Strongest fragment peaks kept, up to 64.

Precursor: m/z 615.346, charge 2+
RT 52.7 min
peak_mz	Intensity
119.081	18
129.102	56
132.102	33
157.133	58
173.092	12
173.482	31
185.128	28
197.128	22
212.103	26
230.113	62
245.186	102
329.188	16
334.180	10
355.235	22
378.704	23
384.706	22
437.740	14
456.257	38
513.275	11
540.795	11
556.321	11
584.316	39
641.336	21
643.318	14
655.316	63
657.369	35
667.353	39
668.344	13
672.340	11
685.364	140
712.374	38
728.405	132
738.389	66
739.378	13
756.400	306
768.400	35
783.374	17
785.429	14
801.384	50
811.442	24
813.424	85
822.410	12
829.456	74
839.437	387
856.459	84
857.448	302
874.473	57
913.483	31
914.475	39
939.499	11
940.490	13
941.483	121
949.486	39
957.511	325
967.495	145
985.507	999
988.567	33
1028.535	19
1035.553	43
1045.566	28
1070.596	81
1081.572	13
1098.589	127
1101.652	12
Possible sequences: {"ALDRQTATQLL": "99%"}
Modifications: none | Theoretical neutral mass: 1228.6776 Da | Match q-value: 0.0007 | From protein: Large ribosomal subunit protein eL8 (RPL7A, P62424) | Position in protein: 86-96 | Taxon: Homo sapiens | Measured neutral mass: 1228.677 Da | Residues the ladder does not order: A1-L2, D3-R4
Peak identities: y1 (132.102), a2 (157.133), int(TA) (173.092), b2 (185.128), int(QT-H2O) (212.103), int(QT) (230.113), y2 (245.186), b6-H2O++ (334.180), y3-H2O (355.235), b7++ (378.704), b4 (456.257), int(LDRQ) (513.275), b10-H2O++ (540.795), a5 (556.321), b5 (584.316), a6 (657.369), b6-H2O (667.353), b6 (685.364), a7 (728.405), b7-H2O (738.389), b7-NH3 (739.378), b7 (756.400), a8 (829.456), b8-H2O (839.437), b8 (857.448), a9 (957.511), b9-H2O (967.495), b9 (985.507), y9-NH3 (1028.535), y9 (1045.566), a10 (1070.596), b10-NH3 (1081.572), b10 (1098.589)

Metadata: Taxonomy: Homo sapiens. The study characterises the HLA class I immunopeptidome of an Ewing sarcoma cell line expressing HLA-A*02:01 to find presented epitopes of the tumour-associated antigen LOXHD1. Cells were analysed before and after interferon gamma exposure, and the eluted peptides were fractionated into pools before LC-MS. No protease digestion was performed before the peptides were measured. Source instrument: Orbitrap Fusion.